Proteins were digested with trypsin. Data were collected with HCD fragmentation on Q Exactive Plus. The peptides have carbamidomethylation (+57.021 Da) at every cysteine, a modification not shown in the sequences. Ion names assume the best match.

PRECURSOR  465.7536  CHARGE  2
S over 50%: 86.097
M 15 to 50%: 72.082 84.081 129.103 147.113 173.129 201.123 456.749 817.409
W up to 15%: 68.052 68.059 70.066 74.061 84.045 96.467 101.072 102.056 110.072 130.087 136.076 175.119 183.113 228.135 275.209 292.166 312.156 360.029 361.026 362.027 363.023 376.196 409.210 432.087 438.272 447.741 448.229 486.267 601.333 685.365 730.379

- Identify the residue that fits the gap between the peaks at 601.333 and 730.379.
  The observed gap, 129.046, agrees with the residue mass of glutamate (E), 129.043.

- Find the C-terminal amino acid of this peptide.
  Lysine, K.

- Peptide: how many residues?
  7 residues long.

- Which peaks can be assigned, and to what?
  E-H2O immonium (84.045) | K-NH3 immonium (84.081) | L/I immonium (86.097) | E immonium (102.056) | y1-H2O (129.103) | y1-NH3 (130.087) | Y immonium (136.076) | y1 (147.113) | a2 (173.129) | b2-H2O (183.113) | b2 (201.123) | y2 (275.209) | internal YK (292.166) | b3-H2O (312.156) | y6++ (409.210) | y3 (438.272) | prec-H2O++ (456.749) | y4 (601.333) | y5 (730.379) | y6 (817.409)

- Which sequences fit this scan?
  1. LSEYYKK 0.90

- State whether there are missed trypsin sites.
  1; cleavage was missed after K6.

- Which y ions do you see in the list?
  y1, y2, y3, y4, y5 and y6.

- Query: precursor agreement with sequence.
  The expected m/z is 465.7502, making the error +7.3 ppm.

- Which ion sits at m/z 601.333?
  The ion y4 accounts for m/z 601.333: the last 4 residues (YYKK), charge 1+.